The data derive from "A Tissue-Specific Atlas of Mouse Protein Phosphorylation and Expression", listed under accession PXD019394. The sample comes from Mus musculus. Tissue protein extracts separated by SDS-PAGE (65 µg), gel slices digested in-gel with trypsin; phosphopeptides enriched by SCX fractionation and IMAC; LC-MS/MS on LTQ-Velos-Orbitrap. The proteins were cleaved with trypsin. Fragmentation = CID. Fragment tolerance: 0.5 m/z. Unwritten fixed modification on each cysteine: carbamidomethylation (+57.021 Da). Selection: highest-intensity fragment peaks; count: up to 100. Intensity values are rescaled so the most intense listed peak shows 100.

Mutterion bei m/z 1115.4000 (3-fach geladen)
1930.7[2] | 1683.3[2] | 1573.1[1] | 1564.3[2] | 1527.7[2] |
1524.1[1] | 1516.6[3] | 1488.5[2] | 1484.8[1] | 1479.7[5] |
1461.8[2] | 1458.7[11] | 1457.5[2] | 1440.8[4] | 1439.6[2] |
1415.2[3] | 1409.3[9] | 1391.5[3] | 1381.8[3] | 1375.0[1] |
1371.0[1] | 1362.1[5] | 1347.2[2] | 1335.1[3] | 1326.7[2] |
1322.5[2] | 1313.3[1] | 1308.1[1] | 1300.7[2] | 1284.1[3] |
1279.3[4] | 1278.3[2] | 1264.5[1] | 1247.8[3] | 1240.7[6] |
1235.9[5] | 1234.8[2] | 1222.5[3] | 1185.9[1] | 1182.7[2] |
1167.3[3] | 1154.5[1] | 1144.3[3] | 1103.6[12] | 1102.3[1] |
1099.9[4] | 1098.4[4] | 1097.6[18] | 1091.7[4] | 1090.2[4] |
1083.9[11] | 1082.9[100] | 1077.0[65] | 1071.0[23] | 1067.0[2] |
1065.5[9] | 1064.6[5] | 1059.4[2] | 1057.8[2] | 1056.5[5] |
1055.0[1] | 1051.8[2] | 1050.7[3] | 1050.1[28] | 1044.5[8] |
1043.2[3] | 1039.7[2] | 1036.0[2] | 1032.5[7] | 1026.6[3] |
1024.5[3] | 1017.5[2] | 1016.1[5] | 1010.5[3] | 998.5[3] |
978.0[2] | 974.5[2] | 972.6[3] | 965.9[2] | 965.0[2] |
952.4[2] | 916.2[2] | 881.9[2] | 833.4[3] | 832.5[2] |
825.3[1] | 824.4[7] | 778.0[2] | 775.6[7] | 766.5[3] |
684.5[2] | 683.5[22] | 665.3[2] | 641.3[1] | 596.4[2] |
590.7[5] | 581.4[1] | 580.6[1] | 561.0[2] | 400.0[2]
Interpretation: VTNDSSSSSSSSSSDS(+79.97)DS(+79.97)DGEEHDSDRAPPR 0.60; alternatively VTNDSSSSSSS(+79.97)SSSDSDS(+79.97)DGEEHDSDRAPPR 0.10
Same sequence; the site is what is uncertain.
Observed mass: 3343.178 Da
Fragment assignments, taking the likeliest candidate: 683.5 [y12++]; 775.6 [y14-H3PO4++]; 824.4 [y14++]; 952.4 [b10]; 1017.5 [y18-H3PO4++]; 1032.5 [y9-H2O]; 1050.1 [y30-H3PO4+++ or y9]; 1082.9 [precursor-H3PO4+++]; 1167.3 [b23-H3PO4++]; 1240.7 [y22++]; 1284.1 [y23++]; 1362.1 [y25-H2O++]; 1409.3 [y27-H3PO4++]